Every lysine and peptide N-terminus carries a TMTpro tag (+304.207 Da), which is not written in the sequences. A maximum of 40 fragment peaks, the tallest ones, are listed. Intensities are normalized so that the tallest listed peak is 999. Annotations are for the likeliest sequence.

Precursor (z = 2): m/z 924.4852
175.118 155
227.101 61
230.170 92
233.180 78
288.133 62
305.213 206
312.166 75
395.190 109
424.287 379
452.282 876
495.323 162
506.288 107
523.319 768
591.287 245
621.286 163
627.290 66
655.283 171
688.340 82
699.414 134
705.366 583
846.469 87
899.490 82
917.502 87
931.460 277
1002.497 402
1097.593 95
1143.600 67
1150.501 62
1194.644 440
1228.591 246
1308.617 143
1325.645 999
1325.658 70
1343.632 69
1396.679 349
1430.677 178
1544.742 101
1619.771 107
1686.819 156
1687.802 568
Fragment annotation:
175.12 → y1
227.10 → internal PE
288.13 → internal PW[Trp->Kynurenin]
305.21 → tag ion
395.19 → internal APPE
424.29 → a1
452.28 → b1
495.32 → a2
523.32 → b2
591.29 → y5-NH3
621.29 → internal PPEAPE
688.34 → y6-NH3
699.41 → b4-H2O
705.37 → y6
846.47 → b5
899.49 → b6-H2O
917.50 → b6
931.46 → y8
1002.50 → y9
1143.60 → b8
1228.59 → y11
1308.62 → y12-NH3
1325.65 → y12
1396.68 → y13
Putative IDs:
1. FAPPEAPEPW[Trp->Kynurenin]SGVR | strong, 85%
Chemical formula: C79[13C]7H127N19[15N]2O24 | Precursor error: +1.1 ppm | Share of listed intensity explained: 73% | Backbone bonds with an ion: 7 of 13 | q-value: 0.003 | Precursor neutral mass: 1846.956 Da

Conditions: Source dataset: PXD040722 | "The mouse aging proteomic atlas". The material is from Mus musculus. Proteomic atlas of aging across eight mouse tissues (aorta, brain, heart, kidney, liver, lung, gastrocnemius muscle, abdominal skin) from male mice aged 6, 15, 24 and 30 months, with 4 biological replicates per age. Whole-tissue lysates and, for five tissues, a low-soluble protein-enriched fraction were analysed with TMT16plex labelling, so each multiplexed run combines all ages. Sample conditions: strain: C57BL/6J; genotype: wild type; mixed in run: ages 6, 15, 24 and 30 months. Protease used: trypsin. The peptides were measured on Orbitrap Fusion Lumos.